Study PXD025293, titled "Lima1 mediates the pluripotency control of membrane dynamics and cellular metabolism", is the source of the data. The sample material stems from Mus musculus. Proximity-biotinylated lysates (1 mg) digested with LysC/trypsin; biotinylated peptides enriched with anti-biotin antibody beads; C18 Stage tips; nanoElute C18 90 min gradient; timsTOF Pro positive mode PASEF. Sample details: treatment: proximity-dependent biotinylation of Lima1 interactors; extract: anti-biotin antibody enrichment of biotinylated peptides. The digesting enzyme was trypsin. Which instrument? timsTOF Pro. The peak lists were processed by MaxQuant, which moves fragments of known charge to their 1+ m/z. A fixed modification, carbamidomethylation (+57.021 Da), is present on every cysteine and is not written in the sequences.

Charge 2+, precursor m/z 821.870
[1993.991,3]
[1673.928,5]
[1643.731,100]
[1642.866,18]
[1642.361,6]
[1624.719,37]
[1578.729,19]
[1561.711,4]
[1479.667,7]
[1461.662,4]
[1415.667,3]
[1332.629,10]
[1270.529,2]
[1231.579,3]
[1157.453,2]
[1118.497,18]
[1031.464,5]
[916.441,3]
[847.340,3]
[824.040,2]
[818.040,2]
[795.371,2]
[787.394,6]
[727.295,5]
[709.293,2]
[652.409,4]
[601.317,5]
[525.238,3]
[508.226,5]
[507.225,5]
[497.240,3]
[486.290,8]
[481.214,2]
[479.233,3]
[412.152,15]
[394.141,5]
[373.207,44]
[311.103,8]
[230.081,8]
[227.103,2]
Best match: YM[+15.9949]TISDEWDIPEK
Match confidence: 0.99
PTMs: oxidation on M2
Calculated mass: 1641.7232 Da
Intensity explained: 42%
Protein: Eukaryotic translation initiation factor 3 subunit B (Eif3b, Q8JZQ9)
Protein positions: 261-273
Measured neutral mass: 1641.725 Da
Residues the ladder does not order: P11-K13
Fragment matches: [(373.207, "y3"), (1118.497, "y9"), (412.152, "b3"), (1332.629, "y11"), (486.290, "y4"), (311.103, "b2"), (1479.667, "y12"), (787.394, "y6"), (1031.464, "y8"), (601.317, "y5"), (394.141, "b3-H2O"), (727.295, "b6"), (507.225, "b4-H2O"), (1461.662, "y12-H2O"), (916.441, "y7"), (1231.579, "y10"), (497.240, "a4"), (525.238, "b4"), (1415.667, "y12-CH4SO"), (227.103, "int PE"), (1270.529, "b10"), (1157.453, "b9")]